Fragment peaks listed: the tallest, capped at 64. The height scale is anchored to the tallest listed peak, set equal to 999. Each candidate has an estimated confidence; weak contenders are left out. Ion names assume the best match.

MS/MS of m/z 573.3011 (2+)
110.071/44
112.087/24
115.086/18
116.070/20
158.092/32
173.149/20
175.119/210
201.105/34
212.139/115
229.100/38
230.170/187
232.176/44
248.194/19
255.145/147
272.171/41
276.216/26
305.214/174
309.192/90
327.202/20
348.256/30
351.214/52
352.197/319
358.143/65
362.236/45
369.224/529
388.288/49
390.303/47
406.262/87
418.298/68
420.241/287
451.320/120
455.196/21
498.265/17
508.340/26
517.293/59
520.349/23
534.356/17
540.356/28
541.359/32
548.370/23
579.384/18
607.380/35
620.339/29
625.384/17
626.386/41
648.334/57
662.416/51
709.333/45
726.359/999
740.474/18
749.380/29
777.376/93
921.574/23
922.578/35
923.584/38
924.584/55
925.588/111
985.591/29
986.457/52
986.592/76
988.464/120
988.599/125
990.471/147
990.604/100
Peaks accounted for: 112.09 -> R-NH3 immonium; 158.09 -> y1-NH3; 175.12 -> y1; 201.11 -> internal PM-CO; 229.10 -> internal PM; 255.15 -> y2-NH3; 272.17 -> y2; 305.21 -> intact tag; 351.21 -> y3-H2O; 352.20 -> y3-NH3; 358.14 -> internal PME; 369.22 -> y3; 420.24 -> b1; 455.20 -> internal PMEP; 498.27 -> y4; 517.29 -> b2; 620.34 -> a3; 648.33 -> b3; 709.33 -> y6-NH3; 726.36 -> y6; 749.38 -> a4; 777.38 -> b4
Potential peptides:
1) (tmtpro)-DPMEPPR: confident
Modified residues: a TMTpro tag on the N-terminus; Error: +0.4 ppm; Share of listed intensity explained: 59%; Cleavages seen: 6 of 6; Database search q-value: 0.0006; Source protein: SNW domain-containing protein 1 (Snw1, A0A0B4J1E2); Taxon: Mus musculus; Precursor neutral mass: 1144.588 Da; Order not fixed by the main ion series: none

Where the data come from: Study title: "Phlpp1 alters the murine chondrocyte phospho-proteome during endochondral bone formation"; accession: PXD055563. The sample material stems from Mus musculus. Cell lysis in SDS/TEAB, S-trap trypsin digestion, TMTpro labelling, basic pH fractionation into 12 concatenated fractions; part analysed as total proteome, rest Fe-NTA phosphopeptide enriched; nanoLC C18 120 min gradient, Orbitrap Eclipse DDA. Recorded for this sample: material: chondrocytes; extract: total protein (unenriched); fraction: 01. Proteins were cut into peptides with trypsin.